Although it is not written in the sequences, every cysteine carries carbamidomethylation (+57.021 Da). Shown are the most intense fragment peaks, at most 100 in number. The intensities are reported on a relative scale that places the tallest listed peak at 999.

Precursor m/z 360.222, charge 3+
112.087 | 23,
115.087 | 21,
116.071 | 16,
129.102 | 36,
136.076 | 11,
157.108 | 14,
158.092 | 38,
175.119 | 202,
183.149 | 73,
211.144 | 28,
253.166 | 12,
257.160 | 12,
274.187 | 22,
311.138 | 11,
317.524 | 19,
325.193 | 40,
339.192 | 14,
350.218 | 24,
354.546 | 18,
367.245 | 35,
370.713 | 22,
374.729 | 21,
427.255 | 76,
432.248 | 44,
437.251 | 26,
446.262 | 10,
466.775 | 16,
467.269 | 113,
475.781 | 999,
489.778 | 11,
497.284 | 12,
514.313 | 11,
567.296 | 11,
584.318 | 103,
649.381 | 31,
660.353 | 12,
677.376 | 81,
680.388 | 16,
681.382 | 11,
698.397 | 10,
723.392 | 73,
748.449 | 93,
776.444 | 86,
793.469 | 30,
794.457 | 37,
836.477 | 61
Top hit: KPLRFYVR (confident, 99%)
Theoretical neutral mass: 1077.6447 Da | Explained intensity: 81% | Protein match: DNA-3-methyladenine glycosylase (MPG, P29372) | Precursor neutral mass: 1077.644 Da
Interpreted peaks:
m/z 475.781: y7++
m/z 175.119: y1
m/z 467.269: y7-NH3++
m/z 584.318: y4
m/z 776.444: int. PLRFYV
m/z 677.376: int. PLRFY
m/z 427.255: y6++
m/z 723.392: y5-NH3
m/z 183.149: int. PL-CO
m/z 836.477: y6-NH3
m/z 158.092: y1-NH3
m/z 367.245: int. PLR
m/z 211.144: int. PL
m/z 437.251: y3
m/z 112.087: Imm-R-NH3
m/z 274.187: y2
m/z 370.713: y5++
m/z 317.524: y7+++
m/z 354.546: prec-NH3+++
m/z 157.108: y1-H2O
m/z 257.160: y2-NH3
m/z 567.296: y4-NH3
m/z 136.076: Imm-Y
m/z 514.313: int. PLRF
m/z 311.138: int. FY

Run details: Origin (species): Homo sapiens. Proteolysis: trypsin. Fragmentation | HCD.